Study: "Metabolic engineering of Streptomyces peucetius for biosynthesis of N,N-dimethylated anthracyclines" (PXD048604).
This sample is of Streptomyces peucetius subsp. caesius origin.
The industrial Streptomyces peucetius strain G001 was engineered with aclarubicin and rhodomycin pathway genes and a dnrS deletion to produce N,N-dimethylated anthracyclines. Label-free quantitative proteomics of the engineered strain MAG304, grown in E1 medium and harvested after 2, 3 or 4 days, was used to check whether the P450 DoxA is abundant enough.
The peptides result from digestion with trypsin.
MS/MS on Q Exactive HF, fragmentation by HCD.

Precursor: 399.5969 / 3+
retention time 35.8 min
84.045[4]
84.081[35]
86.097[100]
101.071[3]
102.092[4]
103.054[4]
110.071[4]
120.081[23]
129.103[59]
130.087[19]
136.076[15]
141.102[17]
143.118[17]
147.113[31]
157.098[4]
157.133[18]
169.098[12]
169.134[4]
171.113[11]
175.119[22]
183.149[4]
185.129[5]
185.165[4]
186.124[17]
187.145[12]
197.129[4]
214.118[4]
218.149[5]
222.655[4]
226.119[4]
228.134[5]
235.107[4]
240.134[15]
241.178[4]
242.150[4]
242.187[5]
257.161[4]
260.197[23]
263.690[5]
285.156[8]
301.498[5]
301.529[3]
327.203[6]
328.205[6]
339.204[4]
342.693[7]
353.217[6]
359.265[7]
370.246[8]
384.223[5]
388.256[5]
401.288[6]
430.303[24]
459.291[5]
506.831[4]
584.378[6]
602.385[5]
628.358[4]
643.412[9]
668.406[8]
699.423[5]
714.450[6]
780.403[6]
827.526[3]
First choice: [+57.0215]-LAKLAGGVAVIK, probability 0.70; LAK[+57.0215]LAGGVAVIK, probability 0.15
The doubt is over which residue is modified.
Source protein: Chaperonin GroEL (groL, A0ABY6I7C9) | Position in protein: 367-378 | Taxon: Streptomyces peucetius | Observed mass: 1195.769 Da
Fragment matches, taking the likeliest candidate: 84.08 -> imm. K-NH3; 86.10 -> imm. L/I; 129.10 -> y1-H2O; 130.09 -> y1-NH3; 143.12 -> a1; 147.11 -> y1; 171.11 -> b1; 214.12 -> int GGV; 228.13 -> int GVA; 242.15 -> b2; 242.19 -> y2-H2O; 260.20 -> y2; 285.16 -> int AGGV; 327.20 -> int GVAV; 353.22 -> b3-NH3; 359.27 -> y3; 370.25 -> b3; 430.30 -> y4; 643.41 -> y7; 668.41 -> b7; 714.45 -> y8; 827.53 -> y9